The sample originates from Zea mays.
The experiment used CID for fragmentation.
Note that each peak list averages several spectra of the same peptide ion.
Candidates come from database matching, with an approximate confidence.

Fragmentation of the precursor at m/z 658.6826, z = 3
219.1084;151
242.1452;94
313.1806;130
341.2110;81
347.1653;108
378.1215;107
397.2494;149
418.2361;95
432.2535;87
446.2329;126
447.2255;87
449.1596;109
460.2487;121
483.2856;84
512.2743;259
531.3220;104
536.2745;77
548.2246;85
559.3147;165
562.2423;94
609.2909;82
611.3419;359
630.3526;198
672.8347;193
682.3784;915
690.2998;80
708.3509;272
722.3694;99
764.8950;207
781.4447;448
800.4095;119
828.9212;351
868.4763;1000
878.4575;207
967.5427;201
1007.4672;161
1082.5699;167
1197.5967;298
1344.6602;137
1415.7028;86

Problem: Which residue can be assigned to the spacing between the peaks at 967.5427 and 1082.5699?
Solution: It works out to 115.0272, which fits aspartate (D) (residue mass 115.0269).

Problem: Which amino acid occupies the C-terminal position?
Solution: It is lysine (K).

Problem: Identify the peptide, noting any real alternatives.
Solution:
* FAVGALAFDDVSVAVDHLK [99%]

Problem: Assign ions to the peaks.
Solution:
397.2494  y3
512.2743  y4
611.3419  y5
682.3784  y6
781.4447  y7
868.4763  y8
967.5427  y9
1082.5699  y10
1197.5967  y11
1344.6602  y12
672.8347  y12++
1415.7028  y13
708.3509  y13++
764.8950  y14++
800.4095  y15++
828.9212  y16++
878.4575  y17++
219.1084  b2
446.2329  b5
559.3147  b6
630.3526  b7
1007.4672  b10
418.2361  a5
531.3220  a6
242.1452  internal-GAL
313.1806  internal-GALA
341.2110  internal-VGAL
378.1215  internal-FDD
449.1596  internal-AFDD

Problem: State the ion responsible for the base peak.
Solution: What appears at m/z 868.4763 is y8, namely the last 8 residues (SVAVDHLK), charge 1+.